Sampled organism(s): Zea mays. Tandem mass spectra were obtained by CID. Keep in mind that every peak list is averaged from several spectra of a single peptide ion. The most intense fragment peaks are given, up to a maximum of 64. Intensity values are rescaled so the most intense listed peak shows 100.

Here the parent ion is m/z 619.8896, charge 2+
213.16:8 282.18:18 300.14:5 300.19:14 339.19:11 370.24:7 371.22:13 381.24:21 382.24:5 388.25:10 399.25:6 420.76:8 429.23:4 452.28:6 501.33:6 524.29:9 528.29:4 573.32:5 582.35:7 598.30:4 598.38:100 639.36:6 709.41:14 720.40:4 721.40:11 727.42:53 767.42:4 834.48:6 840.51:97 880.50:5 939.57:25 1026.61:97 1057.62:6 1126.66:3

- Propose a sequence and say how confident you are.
  LVSVLEPLQIK [high]

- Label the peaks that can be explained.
  388.25 is y(3); 501.33 is y(4); 598.38 is y(5); 727.42 is y(6); 840.51 is y(7); 420.76 is y(7)^2; 939.57 is y(8); 1026.61 is y(9); 213.16 is b(2); 300.19 is b(3); 399.25 is b(4); 370.24 is y(3)-H2O; 371.22 is y(3)-NH3; 709.41 is y(6)-H2O; 282.18 is b(3)-H2O; 381.24 is b(4)-H2O; 339.19 is internal PLQ; 429.23 is internal SVLE; 452.28 is internal PLQI

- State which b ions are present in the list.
  b2, b3 and b4.

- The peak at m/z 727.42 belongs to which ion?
  mz=727.42; ion=y(6); description=the last 6 residues (EPLQIK), charge 1+